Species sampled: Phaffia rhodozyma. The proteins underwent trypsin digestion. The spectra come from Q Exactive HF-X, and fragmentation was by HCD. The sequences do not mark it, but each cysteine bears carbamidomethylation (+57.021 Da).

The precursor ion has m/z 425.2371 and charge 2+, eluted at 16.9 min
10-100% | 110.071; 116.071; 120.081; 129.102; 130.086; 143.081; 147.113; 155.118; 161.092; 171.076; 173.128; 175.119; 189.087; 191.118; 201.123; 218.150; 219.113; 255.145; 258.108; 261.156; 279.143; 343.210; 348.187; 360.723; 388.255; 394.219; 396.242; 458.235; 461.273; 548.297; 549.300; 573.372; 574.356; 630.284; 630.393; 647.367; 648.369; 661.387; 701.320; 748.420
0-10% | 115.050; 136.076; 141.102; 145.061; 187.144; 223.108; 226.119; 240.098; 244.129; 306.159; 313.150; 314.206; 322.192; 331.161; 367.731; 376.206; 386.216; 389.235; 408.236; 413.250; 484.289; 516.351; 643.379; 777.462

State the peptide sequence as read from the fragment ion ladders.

A precursor at m/z 425.2371 with charge 2+ means a neutral mass of 848.460 Da.

y-ion series, C-terminus onward, starting at 19.018 (water plus a proton):
y1 147.113: +128.095 = K
y2 261.156: +114.043 = N
y3 348.187: +87.031 = S
y4 461.273: +113.086 = L/I
y5 574.356: +113.083 = L/I
y6 661.387: +87.031 = S
y7 748.420: +87.033 = S
Gap between the last y ion and the whole peptide (MH+): 101.05 = T

The matching sequence is TSSLISNK, which has a calculated mass of 848.460 Da. Note that the steps do not separate L from I.

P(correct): 99%
Annotation:
ion	m/z
y1-H2O	129.102
y1-NH3	130.086
y1	147.113
a2	161.092
b2-H2O	171.076
b2	189.087
y2-NH3	244.129
b3-H2O	258.108
y2	261.156
internal-SLI	314.206
y6-H2O²⁺	322.192
y3-NH3	331.161
y3	348.187
y4	461.273
y5	574.356
y6-H2O	643.379
y6	661.387
y7	748.420